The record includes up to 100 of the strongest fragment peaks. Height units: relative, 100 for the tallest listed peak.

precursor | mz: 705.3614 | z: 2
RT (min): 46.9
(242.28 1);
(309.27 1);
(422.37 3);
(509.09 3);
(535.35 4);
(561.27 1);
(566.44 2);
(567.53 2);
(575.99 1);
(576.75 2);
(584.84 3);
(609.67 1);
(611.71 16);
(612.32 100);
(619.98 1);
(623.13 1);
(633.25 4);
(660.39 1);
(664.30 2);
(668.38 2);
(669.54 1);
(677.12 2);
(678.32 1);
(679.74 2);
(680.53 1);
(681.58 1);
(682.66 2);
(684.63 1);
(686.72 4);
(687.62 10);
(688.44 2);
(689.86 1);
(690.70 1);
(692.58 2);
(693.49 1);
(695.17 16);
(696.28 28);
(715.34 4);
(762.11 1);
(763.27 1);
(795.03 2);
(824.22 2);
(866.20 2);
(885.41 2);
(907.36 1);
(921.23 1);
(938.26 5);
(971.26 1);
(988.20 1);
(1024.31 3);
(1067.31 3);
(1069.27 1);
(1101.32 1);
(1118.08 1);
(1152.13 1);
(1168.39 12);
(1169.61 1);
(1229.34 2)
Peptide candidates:
1. LQTENC[Carbamidomethyl]ELLQR[Label:13C(6)], secure
Modifications: carbamidomethylation on C6 and a heavy SILAC label on R11 | Formula: C51[13C]6H98N18O21S | Error: +0.5 ppm | Intensity explained: 20% | Cleavages seen: 5 of 10 | Organism: Mus musculus
Annotation:
  696.28 parent-H2O++
  1168.39 y9
  938.26 y7
  535.35 y4
  1067.31 y8
  584.84 y9++
  422.37 y3

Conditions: Taxon: Mus musculus. Conditions of this sample: strain: TtT/GF; material: cultured cells; silac mix: vehicle (light) and SB431542 TGFβ receptor I inhibitor (heavy); fraction: fraction 4. Protease used: trypsin. The mass spectrometer was LTQ Orbitrap. MS2 resolution: low (0.5 m/z tolerance).